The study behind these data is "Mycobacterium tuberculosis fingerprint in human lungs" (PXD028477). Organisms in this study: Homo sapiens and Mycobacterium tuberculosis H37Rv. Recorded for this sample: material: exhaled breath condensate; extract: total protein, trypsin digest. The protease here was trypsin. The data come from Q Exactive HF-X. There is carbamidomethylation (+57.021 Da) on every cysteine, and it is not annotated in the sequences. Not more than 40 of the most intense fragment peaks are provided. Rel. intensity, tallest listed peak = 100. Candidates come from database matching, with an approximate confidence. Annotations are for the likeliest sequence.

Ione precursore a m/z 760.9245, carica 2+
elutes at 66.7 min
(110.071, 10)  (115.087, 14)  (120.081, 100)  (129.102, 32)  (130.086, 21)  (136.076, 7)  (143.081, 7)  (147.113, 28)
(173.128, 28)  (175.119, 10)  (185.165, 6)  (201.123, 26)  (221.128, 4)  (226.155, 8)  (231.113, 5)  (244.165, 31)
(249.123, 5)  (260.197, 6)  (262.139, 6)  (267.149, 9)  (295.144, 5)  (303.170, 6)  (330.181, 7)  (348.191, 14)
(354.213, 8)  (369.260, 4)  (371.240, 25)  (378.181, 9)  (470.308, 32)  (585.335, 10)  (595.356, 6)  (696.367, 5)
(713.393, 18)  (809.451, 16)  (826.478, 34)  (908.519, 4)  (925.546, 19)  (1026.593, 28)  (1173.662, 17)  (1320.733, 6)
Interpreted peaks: 120.081 (Imm-F), 173.128 (a2+), 175.119 (y1+), 201.123 (b2+), 221.128 (int FT-CO), 231.113 (int FT-H2O), 249.123 (int FT), 267.149 (int FF-CO), 295.144 (int FF), 330.181 (b3-H2O+), 348.191 (b3+), 354.213 (y3-NH3+), 371.240 (y3+), 470.308 (y4+), 585.335 (y5+), 696.367 (y6-NH3+), 713.393 (y6+), 809.451 (y7-NH3+), 826.478 (y7+), 908.519 (y8-NH3+), 925.546 (y8+), 1026.593 (y9+), 1173.662 (y10+), 1320.733 (y11+)
First choice: SLFFTVLQDVPVR (very high)
Modified residues: none | Backbone bonds with an ion: 10 of 12 | Source protein: Alpha-2-macroglobulin (A2M, P01023) | Specificity: one end was not made by the enzyme